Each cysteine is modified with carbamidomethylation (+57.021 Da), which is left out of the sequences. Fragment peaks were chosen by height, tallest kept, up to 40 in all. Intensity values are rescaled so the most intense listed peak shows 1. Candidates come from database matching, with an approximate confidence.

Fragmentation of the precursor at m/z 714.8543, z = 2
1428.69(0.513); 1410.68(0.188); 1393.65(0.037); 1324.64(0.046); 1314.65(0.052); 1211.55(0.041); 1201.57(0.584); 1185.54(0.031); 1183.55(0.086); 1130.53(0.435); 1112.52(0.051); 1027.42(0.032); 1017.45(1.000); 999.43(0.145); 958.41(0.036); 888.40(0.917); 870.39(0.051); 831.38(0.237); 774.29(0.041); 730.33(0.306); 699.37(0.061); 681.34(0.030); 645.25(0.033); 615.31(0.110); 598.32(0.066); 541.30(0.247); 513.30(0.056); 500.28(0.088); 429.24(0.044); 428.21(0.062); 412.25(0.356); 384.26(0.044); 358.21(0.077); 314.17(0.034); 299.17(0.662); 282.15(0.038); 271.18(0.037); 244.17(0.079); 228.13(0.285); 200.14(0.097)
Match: NIAIEGTN[Deamidated]DAANPK
Reliability: 0.90
Also possible: nothing close
Molecular formula: C59H97N17O24 | Share of listed intensity explained: 93% | Backbone bonds with an ion: 12 of 13 | Taxon: Akkermansia muciniphila | Observed mass: 1427.694 Da | Order taken from the database: P13-K14
What each peak is: y2 at 244.17, y3 at 358.21, y4 at 429.24, y5 at 500.28, y6 at 615.31, y7 at 730.33, y8 at 831.38, y9 at 888.40, y10 at 1017.45, y11 at 1130.53, y12 at 1201.57, y13 at 1314.65, b2 at 228.13, b3 at 299.17, b4 at 412.25, b5 at 541.30, b6 at 598.32, b7 at 699.37, b12 at 1185.54, y9-H2O at 870.39, y10-H2O at 999.43, y11-H2O at 1112.52, y12-H2O at 1183.55, b3-NH3 at 282.15, a2 at 200.14, a3 at 271.18, a4 at 384.26, a5 at 513.30, prec at 1428.69, int(AIE) at 314.17

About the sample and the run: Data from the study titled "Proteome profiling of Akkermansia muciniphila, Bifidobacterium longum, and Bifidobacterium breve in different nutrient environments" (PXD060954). The sample was taken from Akkermansia muciniphila ATCC BAA-835. Sample conditions: strain: ATCC BAA-835; treatment: monoculture; medium: BHI base medium; material: cell pellet; time: 24 h. Peptides were produced with trypsin as the protease. Mass spectrometer used: timsTOF Pro.